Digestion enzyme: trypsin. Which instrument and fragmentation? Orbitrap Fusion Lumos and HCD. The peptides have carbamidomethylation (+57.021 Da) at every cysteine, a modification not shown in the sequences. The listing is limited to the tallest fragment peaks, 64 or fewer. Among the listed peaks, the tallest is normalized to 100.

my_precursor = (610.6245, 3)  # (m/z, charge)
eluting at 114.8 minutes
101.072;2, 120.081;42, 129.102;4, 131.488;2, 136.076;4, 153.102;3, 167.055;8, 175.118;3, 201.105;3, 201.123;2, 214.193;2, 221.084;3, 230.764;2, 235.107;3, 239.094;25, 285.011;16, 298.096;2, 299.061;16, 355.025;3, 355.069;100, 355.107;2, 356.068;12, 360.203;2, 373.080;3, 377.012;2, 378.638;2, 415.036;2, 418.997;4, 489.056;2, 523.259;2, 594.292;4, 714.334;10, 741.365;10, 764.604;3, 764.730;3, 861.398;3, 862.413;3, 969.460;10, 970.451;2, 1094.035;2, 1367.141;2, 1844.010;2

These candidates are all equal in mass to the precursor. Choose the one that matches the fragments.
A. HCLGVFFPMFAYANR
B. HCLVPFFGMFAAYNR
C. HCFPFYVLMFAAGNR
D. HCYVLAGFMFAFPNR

The answer is A.

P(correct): 99%
Fragment ions: 120.081 is F immonium, 136.076 is Y immonium, 175.118 is y1, 298.096 is b2, 360.203 is y3, 523.259 is y4, 594.292 is y5, 714.334 is b6, 741.365 is y6, 861.398 is b7, 969.460 is y8